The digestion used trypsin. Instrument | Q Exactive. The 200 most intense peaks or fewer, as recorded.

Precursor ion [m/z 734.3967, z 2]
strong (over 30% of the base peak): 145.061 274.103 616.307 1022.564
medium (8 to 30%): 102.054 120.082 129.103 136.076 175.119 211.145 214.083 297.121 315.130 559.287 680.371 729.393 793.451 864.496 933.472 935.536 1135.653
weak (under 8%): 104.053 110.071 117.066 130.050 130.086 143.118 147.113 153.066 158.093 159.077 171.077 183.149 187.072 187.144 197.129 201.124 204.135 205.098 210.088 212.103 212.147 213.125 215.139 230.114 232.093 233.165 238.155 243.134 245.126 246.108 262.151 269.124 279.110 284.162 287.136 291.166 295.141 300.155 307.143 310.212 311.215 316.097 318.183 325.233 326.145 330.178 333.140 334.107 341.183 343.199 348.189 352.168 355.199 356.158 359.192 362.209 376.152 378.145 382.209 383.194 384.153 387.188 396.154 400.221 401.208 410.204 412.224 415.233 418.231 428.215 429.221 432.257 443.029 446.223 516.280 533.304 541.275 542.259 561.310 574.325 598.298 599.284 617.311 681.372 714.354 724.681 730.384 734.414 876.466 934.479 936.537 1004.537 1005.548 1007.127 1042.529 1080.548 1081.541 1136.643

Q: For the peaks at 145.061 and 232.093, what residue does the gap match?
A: Gap 87.032: serine (S), residue mass 87.032.

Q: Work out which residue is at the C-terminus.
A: R (arginine).

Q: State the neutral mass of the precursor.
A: Neutral mass = 2 × (m/z − 1.00728) = 1466.779 Da.

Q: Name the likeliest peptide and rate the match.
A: SGSTISAALFTGLSR, probability 0.99

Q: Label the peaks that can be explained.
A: 117.066 -> a2, 120.082 -> immonium F, 145.061 -> b2, 158.093 -> y1-17, 159.077 -> internal-SA, 175.119 -> y1, 187.144 -> internal-TI-28, 197.129 -> internal-TI-18, 201.124 -> internal-IS, 212.103 -> internal-SAA-18, 214.083 -> b3-18, 215.139 -> internal-TI, 230.114 -> internal-SAA, 232.093 -> b3, 245.126 -> y2-17, 246.108 -> internal-GST, 262.151 -> y2, 315.130 -> b4-18, 333.140 -> b4, 343.199 -> internal-ISAA, 359.192 -> internal-GSTI, 362.209 -> internal-LFT, 415.233 -> y4-17, 418.231 -> a5, 428.215 -> b5-18, 429.221 -> b5-18 isotope, 432.257 -> y4, 446.223 -> b5, 516.280 -> y5-17, 533.304 -> y5, 680.371 -> y6, 681.372 -> y6 isotope, 793.451 -> y7, 864.496 -> y8, 935.536 -> y9, 936.537 -> y9 isotope, 1022.564 -> y10, 1135.653 -> y11
Probable co-eluting peptide: SGEIFGFLGPNGSGK/2 at m/z 733.87, with 147.113 -> y1, 204.135 -> y2, 274.103 -> b3, 291.166 -> y3, 348.189 -> y4, 387.188 -> b4, 559.287 -> y6, 616.307 -> y7, 729.393 -> y8, 1080.548 -> y11